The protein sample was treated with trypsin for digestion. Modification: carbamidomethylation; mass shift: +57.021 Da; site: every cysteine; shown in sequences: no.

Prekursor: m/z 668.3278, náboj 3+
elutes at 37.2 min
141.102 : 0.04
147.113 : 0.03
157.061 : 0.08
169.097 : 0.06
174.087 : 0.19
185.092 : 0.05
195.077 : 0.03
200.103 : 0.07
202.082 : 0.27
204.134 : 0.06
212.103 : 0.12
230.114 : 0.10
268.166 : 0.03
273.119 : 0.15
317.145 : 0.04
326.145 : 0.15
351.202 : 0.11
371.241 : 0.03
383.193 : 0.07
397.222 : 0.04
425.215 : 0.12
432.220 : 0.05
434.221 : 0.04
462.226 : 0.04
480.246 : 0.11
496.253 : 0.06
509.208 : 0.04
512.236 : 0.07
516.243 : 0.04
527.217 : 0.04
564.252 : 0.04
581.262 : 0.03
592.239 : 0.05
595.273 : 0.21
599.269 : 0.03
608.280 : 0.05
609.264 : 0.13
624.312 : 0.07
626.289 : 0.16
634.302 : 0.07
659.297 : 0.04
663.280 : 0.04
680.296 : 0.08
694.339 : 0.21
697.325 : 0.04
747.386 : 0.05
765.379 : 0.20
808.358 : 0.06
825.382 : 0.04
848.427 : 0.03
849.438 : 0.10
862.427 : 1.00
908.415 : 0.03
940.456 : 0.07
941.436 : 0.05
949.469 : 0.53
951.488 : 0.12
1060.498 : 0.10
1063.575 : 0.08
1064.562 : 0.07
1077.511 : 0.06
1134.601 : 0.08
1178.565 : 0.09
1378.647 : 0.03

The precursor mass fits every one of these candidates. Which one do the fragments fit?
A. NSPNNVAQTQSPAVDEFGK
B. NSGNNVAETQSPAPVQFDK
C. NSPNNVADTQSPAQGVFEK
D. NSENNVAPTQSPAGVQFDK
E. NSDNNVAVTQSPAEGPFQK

Answer: A
How many b and y ions does each candidate match? 17 for A, 2 for B, 5 for C, 2 for D and 2 for E.

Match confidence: highly likely
Peak identities:
m/z 141.102: int. PA-CO
m/z 147.113: y1
m/z 169.097: int. PA
m/z 174.087: a2
m/z 185.092: int. SP
m/z 200.103: int. AQ
m/z 202.082: b2
m/z 204.134: y2
m/z 212.103: int. PN
m/z 230.114: int. QT
m/z 268.166: int. PAV
m/z 317.145: int. TQS
m/z 326.145: int. PNN
m/z 351.202: y3
m/z 383.193: y7(2+)
m/z 425.215: int. PNNV
m/z 480.246: y4
m/z 496.253: int. PNNVA
m/z 509.208: b5-H2O
m/z 512.236: int. PAVDE
m/z 527.217: b5
m/z 595.273: y5
m/z 608.280: b6-H2O
m/z 609.264: b6-NH3
m/z 624.312: int. PNNVAQ
m/z 626.289: b6
m/z 680.296: b7-NH3
m/z 694.339: y6
m/z 697.325: b7
m/z 765.379: y7
m/z 808.358: b8-NH3
m/z 825.382: b8
m/z 862.427: y8
m/z 908.415: b9-H2O
m/z 949.469: y9
m/z 1060.498: y10-NH3
m/z 1077.511: y10
m/z 1178.565: y11